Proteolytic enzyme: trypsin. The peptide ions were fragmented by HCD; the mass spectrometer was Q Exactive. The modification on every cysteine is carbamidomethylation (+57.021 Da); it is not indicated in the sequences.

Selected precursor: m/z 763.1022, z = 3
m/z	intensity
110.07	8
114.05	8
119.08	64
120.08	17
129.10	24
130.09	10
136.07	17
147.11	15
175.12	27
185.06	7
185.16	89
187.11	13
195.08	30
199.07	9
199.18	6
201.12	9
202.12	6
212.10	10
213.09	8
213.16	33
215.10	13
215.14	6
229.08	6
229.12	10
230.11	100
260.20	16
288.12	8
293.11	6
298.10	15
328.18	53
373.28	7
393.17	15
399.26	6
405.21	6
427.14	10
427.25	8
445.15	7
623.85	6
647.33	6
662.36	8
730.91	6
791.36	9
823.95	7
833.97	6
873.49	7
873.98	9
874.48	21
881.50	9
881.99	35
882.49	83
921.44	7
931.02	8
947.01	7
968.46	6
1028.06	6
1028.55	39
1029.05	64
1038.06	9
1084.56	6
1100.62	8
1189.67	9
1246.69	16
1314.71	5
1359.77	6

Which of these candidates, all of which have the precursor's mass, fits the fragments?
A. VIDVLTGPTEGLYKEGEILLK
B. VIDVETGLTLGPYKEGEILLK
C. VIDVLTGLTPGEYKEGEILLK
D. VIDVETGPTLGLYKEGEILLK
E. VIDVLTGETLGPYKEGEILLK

E fits best. Series b and y, matched ions: 10 for A, 13 for B, 10 for C, 8 for D and 15 for E.

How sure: 90%
Assignments:
129.10	y1-H2O
130.09	y1-NH3
136.07	immonium Y
147.11	y1
185.16	a2
213.16	b2
260.20	y2
288.12	int(TGE)
328.18	b3
373.28	y3
399.26	a4
427.25	b4
623.85	y11²⁺
730.91	y13²⁺
823.95	y15²⁺
874.48	y16²⁺
931.02	y17²⁺
1029.05	y19-H2O²⁺
1038.06	y19²⁺
1189.67	y10
1246.69	y11
1359.77	y12